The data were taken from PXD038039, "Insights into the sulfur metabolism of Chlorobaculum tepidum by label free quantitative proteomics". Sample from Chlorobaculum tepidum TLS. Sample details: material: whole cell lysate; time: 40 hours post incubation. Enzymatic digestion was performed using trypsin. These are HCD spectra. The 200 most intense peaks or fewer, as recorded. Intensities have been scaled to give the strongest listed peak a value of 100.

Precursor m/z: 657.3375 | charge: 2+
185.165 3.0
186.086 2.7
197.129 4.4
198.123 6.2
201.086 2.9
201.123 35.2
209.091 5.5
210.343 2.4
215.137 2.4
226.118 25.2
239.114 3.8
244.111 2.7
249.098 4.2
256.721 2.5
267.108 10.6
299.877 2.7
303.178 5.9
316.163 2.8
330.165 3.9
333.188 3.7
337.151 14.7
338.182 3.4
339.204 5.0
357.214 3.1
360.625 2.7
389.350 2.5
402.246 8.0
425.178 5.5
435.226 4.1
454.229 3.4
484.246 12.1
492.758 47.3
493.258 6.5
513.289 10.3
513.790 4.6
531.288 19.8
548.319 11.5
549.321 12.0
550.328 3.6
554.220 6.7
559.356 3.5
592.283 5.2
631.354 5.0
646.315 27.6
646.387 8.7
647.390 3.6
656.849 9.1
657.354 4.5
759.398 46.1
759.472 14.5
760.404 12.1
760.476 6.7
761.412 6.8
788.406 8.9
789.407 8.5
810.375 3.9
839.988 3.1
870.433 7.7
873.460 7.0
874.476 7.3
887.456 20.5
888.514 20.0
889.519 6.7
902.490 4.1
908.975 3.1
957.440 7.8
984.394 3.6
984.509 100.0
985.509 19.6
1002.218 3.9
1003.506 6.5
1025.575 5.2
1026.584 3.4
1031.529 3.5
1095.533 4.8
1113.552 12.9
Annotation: 303.18 = y2 +QR, 402.25 = y3 +V, 531.29 = y4 +E, 646.32 = y5 +D, 759.40 = y6 +L, 887.46 = y7 +Q, 984.51 = y8 +P, 492.76 = y8^2, 1113.55 = y9 +E, 201.12 = b2 +SL, 330.17 = b3 +E, 870.43 = y7-17, 435.23 = y7-18^2, 484.25 = y8-17^2, 1095.53 = y9-18, 198.12 = internal PQ-28, 226.12 = internal PQ, 339.20 = internal PQL, 454.23 = internal PQLD, 493.26 = y8^2 M+1, 760.40 = y6 M+1, 761.41 = y6 M+2, 985.51 = y8 M+1
Candidate: SLEPQLDEVQR
Estimated confidence: 99%
Also possible: nothing close
Modified residues: none; Elemental formula: C55H92N16O21; Theoretical neutral mass: 1312.6623 Da; Precursor mass error: -1.4 ppm; Share of listed intensity explained: 59%; Bonds covered: 8 of 10; Precursor neutral mass: 1312.660 Da; Order not fixed by the main ion series: S1-L2, Q10-R11